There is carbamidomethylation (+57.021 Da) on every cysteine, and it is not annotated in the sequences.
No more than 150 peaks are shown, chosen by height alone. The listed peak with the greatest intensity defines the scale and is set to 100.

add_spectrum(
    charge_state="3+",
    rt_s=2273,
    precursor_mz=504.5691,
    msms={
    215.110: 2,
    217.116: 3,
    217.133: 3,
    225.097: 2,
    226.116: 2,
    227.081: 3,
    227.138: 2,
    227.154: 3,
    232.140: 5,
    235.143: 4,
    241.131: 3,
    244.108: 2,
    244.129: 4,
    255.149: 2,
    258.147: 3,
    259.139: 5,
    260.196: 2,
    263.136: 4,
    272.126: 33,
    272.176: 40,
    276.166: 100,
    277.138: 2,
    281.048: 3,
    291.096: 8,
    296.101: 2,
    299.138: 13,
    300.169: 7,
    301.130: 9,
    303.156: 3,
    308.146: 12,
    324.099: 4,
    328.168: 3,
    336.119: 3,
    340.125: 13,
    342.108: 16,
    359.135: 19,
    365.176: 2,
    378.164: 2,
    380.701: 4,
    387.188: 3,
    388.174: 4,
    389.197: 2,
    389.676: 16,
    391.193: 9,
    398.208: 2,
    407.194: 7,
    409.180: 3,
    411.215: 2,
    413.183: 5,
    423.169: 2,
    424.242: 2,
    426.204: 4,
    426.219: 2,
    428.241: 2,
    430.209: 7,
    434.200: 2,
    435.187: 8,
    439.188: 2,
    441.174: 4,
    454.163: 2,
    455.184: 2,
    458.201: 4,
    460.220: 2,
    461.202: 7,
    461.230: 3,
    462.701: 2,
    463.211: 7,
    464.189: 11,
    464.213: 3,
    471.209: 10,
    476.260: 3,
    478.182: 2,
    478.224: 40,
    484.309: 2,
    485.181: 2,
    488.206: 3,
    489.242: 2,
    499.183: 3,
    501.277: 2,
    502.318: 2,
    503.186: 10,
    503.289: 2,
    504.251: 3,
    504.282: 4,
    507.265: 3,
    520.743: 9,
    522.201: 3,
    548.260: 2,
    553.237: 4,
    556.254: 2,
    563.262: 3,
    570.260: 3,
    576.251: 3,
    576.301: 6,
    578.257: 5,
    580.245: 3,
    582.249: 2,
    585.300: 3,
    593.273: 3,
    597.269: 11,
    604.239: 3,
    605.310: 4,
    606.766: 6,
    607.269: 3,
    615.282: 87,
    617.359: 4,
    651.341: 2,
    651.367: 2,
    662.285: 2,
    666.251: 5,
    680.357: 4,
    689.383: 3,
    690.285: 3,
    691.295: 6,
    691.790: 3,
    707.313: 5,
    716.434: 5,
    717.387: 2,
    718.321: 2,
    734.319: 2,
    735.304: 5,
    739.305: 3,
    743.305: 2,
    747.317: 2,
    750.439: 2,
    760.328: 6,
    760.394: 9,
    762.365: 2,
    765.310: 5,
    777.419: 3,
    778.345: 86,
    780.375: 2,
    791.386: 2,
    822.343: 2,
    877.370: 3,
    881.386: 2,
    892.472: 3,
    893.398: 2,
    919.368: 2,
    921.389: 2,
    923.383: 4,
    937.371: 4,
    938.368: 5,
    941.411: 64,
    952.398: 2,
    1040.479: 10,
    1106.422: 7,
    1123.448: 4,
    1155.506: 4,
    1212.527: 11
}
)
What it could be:
1. LWGDVYYHSDTR - secure
Modified residues: none
Elemental formula: C69H94N18O21
Calculated mass: 1510.6841 Da
Precursor mass error: +0.9 ppm
Explained intensity: 67%
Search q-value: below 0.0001
Order not fixed by the main ion series: L1-W2, T11-R12
Annotation:
276.166  y2
391.193  y3
478.224  y4
615.282  y5
308.146  y5^2
778.345  y6
389.676  y6^2
941.411  y7
471.209  y7^2
1040.479  y8
520.743  y8^2
1155.506  y9
578.257  y9^2
1212.527  y10
606.766  y10^2
300.169  b2
259.139  y2-NH3
461.202  y4-NH3
597.269  y5-H2O
299.138  y5-H2O^2
691.295  y11-NH3^2
272.176  a2
225.097  internal HS
235.143  internal VY-CO
244.108  internal WG
263.136  internal VY
272.126  internal GDV
301.130  internal YH
340.125  internal HSD
359.135  internal WGD
378.164  internal DVY
426.204  internal VYY
435.187  internal GDVY
441.174  internal HSDT
458.201  internal WGDV
464.189  internal YYH
503.186  internal YHSD
563.262  internal VYYH
607.269  y10^2 isotope
691.790  y11-NH3^2 isotope

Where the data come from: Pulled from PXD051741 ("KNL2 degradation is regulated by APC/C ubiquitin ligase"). The sample was sourced from Arabidopsis thaliana. The sample: extract: IgG bead affinity purification, in-gel tryptic digest. Proteins were digested with trypsin. Acquisition instrument: maXis.